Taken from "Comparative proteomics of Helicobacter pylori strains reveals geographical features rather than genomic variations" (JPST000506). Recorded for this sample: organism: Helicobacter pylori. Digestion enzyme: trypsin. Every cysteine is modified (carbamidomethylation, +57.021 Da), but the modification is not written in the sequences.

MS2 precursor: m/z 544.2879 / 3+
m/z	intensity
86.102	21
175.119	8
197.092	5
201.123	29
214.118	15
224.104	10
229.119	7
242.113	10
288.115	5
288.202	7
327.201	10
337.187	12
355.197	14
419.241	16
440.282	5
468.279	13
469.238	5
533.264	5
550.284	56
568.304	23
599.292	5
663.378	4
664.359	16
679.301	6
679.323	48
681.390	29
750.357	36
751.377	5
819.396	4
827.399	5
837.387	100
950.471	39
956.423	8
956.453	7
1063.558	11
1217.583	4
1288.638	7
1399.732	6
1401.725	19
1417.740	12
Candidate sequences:
#1 VNPGSIILSAEMMLR | near certain, 99%
Modified residues: none
Formula: C70H123N19O21S2
Share of listed intensity explained: 80%
Bonds covered: 10 of 14
Protein: Isocitrate dehydrogenase [NADP] (icd, P56063)
Species: Helicobacter pylori
Observed mass: 1629.842 Da
Residues whose order the peaks leave open: V1-N2, P3-I6
Annotation:
175.119: y1
197.092: b2-NH3
201.123: int. SI
214.118: b2
224.104: int. PGS-H2O
242.113: int. PGS
288.115: int. SAE
288.202: y2
355.197: int. PGSI
419.241: y3
468.279: int. PGSII
533.264: y4-NH3
550.284: y4
568.304: b6
663.378: b7-H2O
664.359: b7-NH3
679.323: y5
681.390: b7
750.357: y6
837.387: y7
950.471: y8
1063.558: y9
1399.732: y13-H2O
1417.740: y13